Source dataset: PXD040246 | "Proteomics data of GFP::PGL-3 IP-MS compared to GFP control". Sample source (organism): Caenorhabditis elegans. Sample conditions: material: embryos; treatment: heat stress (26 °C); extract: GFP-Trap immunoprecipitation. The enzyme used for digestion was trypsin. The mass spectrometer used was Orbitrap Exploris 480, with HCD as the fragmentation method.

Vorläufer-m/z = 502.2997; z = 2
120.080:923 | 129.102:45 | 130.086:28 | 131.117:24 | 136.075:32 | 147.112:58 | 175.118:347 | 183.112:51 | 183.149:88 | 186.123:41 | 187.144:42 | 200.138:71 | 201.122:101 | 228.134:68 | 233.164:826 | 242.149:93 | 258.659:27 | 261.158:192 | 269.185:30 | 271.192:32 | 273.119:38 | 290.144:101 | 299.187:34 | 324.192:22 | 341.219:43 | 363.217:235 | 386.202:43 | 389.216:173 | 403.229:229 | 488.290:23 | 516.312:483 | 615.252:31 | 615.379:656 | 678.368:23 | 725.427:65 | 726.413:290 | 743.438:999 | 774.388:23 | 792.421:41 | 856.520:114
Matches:
- FLQVILDR (confidence 99%)
Share of listed intensity explained: 89%
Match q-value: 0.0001
Protein: Wings apart-like protein homolog 1 (wapl-1, H2L0H5)
Species: Caenorhabditis elegans
Interpreted peaks: imm F at 120.080 | y1 at 175.118 | internal QV-CO at 200.138 | internal QV at 228.134 | a2 at 233.164 | internal LQ at 242.149 | y4++ at 258.659 | b2 at 261.158 | y2-NH3 at 273.119 | y2 at 290.144 | y5-H2O++ at 299.187 | internal LQV at 341.219 | y6-H2O++ at 363.217 | y3-NH3 at 386.202 | b3 at 389.216 | y3 at 403.229 | y4 at 516.312 | y5 at 615.379 | y6-H2O at 725.427 | y6-NH3 at 726.413 | y6 at 743.438 | y7 at 856.520